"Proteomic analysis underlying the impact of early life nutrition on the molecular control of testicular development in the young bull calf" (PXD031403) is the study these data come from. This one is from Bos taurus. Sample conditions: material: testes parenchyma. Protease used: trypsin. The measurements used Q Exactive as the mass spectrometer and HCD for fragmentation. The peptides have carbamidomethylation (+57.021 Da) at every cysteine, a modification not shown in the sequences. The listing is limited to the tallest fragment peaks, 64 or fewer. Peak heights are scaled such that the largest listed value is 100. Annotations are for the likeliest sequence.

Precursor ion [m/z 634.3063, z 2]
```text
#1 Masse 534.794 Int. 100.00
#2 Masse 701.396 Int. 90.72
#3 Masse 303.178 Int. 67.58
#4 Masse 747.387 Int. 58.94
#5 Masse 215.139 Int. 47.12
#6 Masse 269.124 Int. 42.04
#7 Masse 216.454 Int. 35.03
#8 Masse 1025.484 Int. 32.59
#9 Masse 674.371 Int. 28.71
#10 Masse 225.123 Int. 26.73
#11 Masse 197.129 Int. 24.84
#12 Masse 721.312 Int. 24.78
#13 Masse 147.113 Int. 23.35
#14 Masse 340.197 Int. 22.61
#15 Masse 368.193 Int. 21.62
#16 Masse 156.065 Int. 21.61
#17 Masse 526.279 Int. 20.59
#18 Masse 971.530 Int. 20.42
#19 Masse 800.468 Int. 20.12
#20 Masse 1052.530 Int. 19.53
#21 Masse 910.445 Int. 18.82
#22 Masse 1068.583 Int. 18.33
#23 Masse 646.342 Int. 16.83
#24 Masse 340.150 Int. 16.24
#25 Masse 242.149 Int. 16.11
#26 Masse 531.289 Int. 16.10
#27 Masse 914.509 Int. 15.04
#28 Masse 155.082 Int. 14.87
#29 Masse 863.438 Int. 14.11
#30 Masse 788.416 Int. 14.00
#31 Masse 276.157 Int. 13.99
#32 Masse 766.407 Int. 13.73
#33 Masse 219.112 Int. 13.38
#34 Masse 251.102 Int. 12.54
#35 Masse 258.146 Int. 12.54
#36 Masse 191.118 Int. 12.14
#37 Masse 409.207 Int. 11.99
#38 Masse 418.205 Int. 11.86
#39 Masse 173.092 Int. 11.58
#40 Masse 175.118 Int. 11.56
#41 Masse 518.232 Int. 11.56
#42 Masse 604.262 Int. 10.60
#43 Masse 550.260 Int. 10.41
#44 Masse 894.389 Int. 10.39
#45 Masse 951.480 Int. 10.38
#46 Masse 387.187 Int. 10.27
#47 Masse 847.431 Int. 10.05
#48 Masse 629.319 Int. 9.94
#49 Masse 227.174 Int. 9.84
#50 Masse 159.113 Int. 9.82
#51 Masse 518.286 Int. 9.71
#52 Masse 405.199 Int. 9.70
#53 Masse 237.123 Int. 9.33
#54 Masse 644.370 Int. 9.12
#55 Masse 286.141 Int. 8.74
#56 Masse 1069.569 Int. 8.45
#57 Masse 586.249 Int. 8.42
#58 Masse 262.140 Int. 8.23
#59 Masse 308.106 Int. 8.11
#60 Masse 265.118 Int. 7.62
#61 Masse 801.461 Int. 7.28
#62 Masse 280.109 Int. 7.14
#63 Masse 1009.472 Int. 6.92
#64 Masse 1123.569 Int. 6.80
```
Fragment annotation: 147.113 -> y1, 276.157 -> y2, 405.199 -> y3, 518.286 -> y4, 646.342 -> y5, 747.387 -> y6, 910.445 -> y7, 1025.484 -> y8, 258.146 -> y2-H2O, 387.187 -> y3-H2O, 629.319 -> y5-NH3, 225.123 -> b2-H2O, 340.150 -> b3-H2O, 604.262 -> b5-H2O, 215.139 -> a2
Matches:
1) ELDYTQLEEK: 99%
Modifications: none
Chemical formula: C55H86N12O22
Calculated monoisotopic mass: 1266.5980 Da
Share of listed intensity explained: 25%
Bonds covered: 8 of 9
Precursor neutral mass: 1266.598 Da
Further peaks fit a co-eluting peptide: EAPGNVGLLDQR (2+, m/z 634.83): 175.118 -> y1, 303.178 -> y2, 418.205 -> y3, 531.289 -> y4, 644.370 -> y5, 701.396 -> y6, 800.468 -> y7, 914.509 -> y8, 971.530 -> y9, 1068.583 -> y10